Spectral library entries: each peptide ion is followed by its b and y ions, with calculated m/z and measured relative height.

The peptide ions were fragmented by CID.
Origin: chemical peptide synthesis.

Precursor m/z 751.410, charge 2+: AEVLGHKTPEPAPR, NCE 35
272.172 / 43 = y2+
300.155 / 57 = b3+
343.209 / 8 = y3+
368.211 / 8 = b7++
384.206 / 7 = y7++
413.239 / 9 = b4+
440.262 / 999 = y4+
448.253 / 11 = y8++
467.261 / 7 = b9++
470.261 / 19 = b5+
545.294 / 113 = y10++
569.304 / 20 = y5+
580.309 / 59 = b11++
601.836 / 159 = y11++
607.320 / 294 = b6+
615.828 / 12 = b12++
651.370 / 419 = y12++
664.354 / 11 = b13++
666.357 / 675 = y6+
735.415 / 456 = b7+
767.405 / 629 = y7+
836.462 / 204 = b8+
895.500 / 414 = y8+
933.515 / 13 = b9+
1032.558 / 148 = y9+
1062.558 / 579 = b10+
1089.580 / 242 = y10+
1159.611 / 3 = b11+
1202.664 / 37 = y11+
1230.648 / 47 = b12+
1301.732 / 12 = y12+
1327.700 / 12 = b13+
1430.775 / 1 = y13+

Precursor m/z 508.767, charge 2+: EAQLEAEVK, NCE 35
147.113 / 34 = y1+
201.087 / 36 = b2+
246.181 / 159 = y2+
288.155 / 3 = y5++
329.146 / 48 = b3+
344.697 / 3 = y6++
375.224 / 236 = y3+
408.727 / 227 = y7++
442.230 / 38 = b4+
444.245 / 17 = y8++
446.261 / 999 = y4+
571.272 / 35 = b5+
575.304 / 985 = y5+
642.309 / 20 = b6+
688.388 / 547 = y6+
771.352 / 44 = b7+
816.446 / 95 = y7+
870.420 / 42 = b8+
887.483 / 10 = y8+

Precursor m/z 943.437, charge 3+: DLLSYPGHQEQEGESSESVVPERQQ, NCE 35
275.135 / 1 = y2+
329.169 / 1 = y5++
342.202 / 4 = b3+
378.704 / 2 = y6++
428.238 / 1 = y7++
429.234 / 6 = b4+
431.236 / 19 = y3+
442.219 / 4 = b8++
506.248 / 3 = b9++
536.275 / 5 = y9++
560.279 / 7 = y4+
579.791 / 5 = y10++
592.298 / 6 = b5+
623.307 / 11 = y11++
657.331 / 642 = y5+
689.350 / 4 = b6+
699.320 / 16 = b12++
716.339 / 14 = y13++
746.372 / 6 = b7+
756.400 / 188 = y6+
792.352 / 36 = b14++
835.868 / 25 = b15++
844.890 / 17 = y15++
855.468 / 54 = y7+
879.384 / 57 = b16++
883.431 / 16 = b8+
909.411 / 27 = y16++
942.500 / 1 = y8+
973.440 / 7 = y17++
987.422 / 49 = b18++
1011.489 / 13 = b9+
1036.956 / 154 = b19++
1070.480 / 8 = y19++
1071.543 / 19 = y9+
1086.490 / 999 = b20++
1119.007 / 43 = y20++
1135.016 / 8 = b21++
1140.532 / 10 = b10+
1158.575 / 7 = y10+
1199.538 / 38 = b22++
1200.539 / 25 = y21++
1244.055 / 19 = y22++
1245.607 / 11 = y11+
1268.591 / 15 = b11+
1277.588 / 47 = b23++
1300.597 / 7 = y23++
1341.618 / 38 = b24++
1374.650 / 1 = y12+
1397.633 / 12 = b12+
1431.671 / 2 = y13+
1454.655 / 4 = b13+
1560.714 / 1 = y14+
1583.697 / 12 = b14+
1670.729 / 2 = b15+
1688.772 / 1 = y15+
1757.761 / 1 = b16+

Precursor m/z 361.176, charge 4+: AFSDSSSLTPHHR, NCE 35
150.417 / 4 = y3+++
156.593 / 8 = y2++
175.119 / 145 = y1+
216.451 / 11 = y5+++
219.113 / 219 = b2+
225.122 / 28 = y3++
283.156 / 224 = y7+++
306.145 / 49 = b3+
312.167 / 363 = y8+++
312.178 / 363 = y2+
324.172 / 187 = y5++
379.520 / 5 = y10+++
380.714 / 555 = y6++
421.172 / 66 = b4+
423.195 / 23 = b12+++
424.230 / 999 = y7++
457.553 / 43 = y12+++
467.746 / 376 = y8++
508.204 / 100 = b5+
511.262 / 35 = y9++
546.290 / 11 = y4+
565.759 / 9 = b11++
595.236 / 31 = b6+
612.292 / 3 = y11++
634.289 / 1 = b12++
647.337 / 4 = y5+
682.268 / 11 = b7+
760.421 / 1 = y6+
795.352 / 1 = b8+
847.453 / 1 = y7+
896.400 / 1 = b9+

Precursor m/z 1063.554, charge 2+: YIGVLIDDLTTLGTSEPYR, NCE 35
334.176 / 18 = b3+
338.182 / 10 = y2+
433.245 / 56 = b4+
435.235 / 208 = y3+
512.259 / 2 = y9++
546.329 / 98 = b5+
562.783 / 3 = y10++
564.278 / 121 = y4+
619.325 / 3 = y11++
651.310 / 165 = y5+
659.413 / 66 = b6+
734.352 / 12 = y13++
752.357 / 208 = y6+
774.440 / 47 = b7+
809.379 / 999 = y7+
847.436 / 8 = y15++
889.467 / 91 = b8+
922.463 / 313 = y8+
925.481 / 20 = y17++
1002.551 / 94 = b9+
1023.511 / 362 = y9+
1103.598 / 55 = b10+
1124.558 / 351 = y10+
1204.646 / 94 = b11+
1237.642 / 111 = y11+
1317.730 / 143 = b12+
1352.669 / 141 = y12+
1374.751 / 42 = b13+
1467.696 / 360 = y13+
1475.799 / 26 = b14+
1562.831 / 51 = b15+
1580.780 / 186 = y14+
1691.874 / 36 = b16+
1693.864 / 165 = y15+
1788.927 / 2 = b17+
1792.933 / 5 = y16+
1849.954 / 14 = y17+
1951.990 / 8 = b18+

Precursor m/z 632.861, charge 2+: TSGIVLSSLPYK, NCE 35
189.087 / 20 = b2+
246.108 / 63 = b3+
310.176 / 28 = y2+
359.193 / 229 = b4+
404.234 / 1 = y7++
407.229 / 611 = y3+
453.768 / 9 = y8++
458.261 / 252 = b5+
510.310 / 17 = y9++
520.313 / 300 = y4+
538.821 / 16 = y10++
571.345 / 230 = b6+
582.337 / 15 = y11++
607.345 / 296 = y5+
658.377 / 84 = b7+
694.377 / 675 = y6+
745.409 / 119 = b8+
807.461 / 779 = y7+
858.493 / 249 = b9+
906.529 / 999 = y8+
955.546 / 12 = b10+
1019.614 / 32 = y9+
1076.635 / 183 = y10+
1118.609 / 38 = b11+
1163.667 / 6 = y11+

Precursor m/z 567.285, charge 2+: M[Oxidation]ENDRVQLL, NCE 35
245.186 / 110 = y2+
277.085 / 15 = b2+
331.632 / 1 = b5++
372.224 / 4 = y6++
373.245 / 31 = y3+
381.166 / 8 = b6++
391.128 / 9 = b3+
429.246 / 2 = y7++
445.195 / 310 = b7++
472.313 / 14 = y4+
493.767 / 37 = y8++
501.737 / 999 = b8++
506.155 / 13 = b4+
628.414 / 13 = y5+
662.256 / 27 = b5+
743.441 / 19 = y6+
761.325 / 110 = b6+
857.484 / 38 = y7+
889.383 / 284 = b7+
986.527 / 4 = y8+
1002.467 / 24 = b8+

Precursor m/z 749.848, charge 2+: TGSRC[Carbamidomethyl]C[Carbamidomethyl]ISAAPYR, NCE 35
246.108 / 12 = b3+
338.182 / 19 = y2+
361.639 / 7 = b6++
389.216 / 6 = y7++
402.210 / 99 = b4+
418.181 / 428 = b7++
435.235 / 452 = y3+
461.697 / 12 = b8++
497.216 / 12 = b9++
506.272 / 245 = y4+
532.734 / 18 = b10++
549.247 / 17 = y9++
562.240 / 38 = b5+
577.309 / 205 = y5+
581.261 / 14 = b11++
627.298 / 58 = y10++
662.792 / 26 = b12++
664.341 / 554 = y6+
670.814 / 42 = y11++
699.324 / 111 = y12++
722.271 / 78 = b6+
777.425 / 190 = y7+
835.355 / 88 = b7+
922.387 / 84 = b8+
937.456 / 285 = y8+
993.424 / 223 = b9+
1064.461 / 999 = b10+
1097.487 / 429 = y9+
1161.514 / 13 = b11+
1253.588 / 8 = y10+
1324.577 / 228 = b12+

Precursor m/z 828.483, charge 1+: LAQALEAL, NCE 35
313.187 / 20 = b3+
332.182 / 3 = y3+
384.224 / 45 = b4+
445.266 / 9 = y4+
497.308 / 150 = b5+
516.303 / 17 = y5+
626.351 / 460 = b6+
644.361 / 79 = y6+
697.388 / 999 = b7+
715.398 / 67 = y7+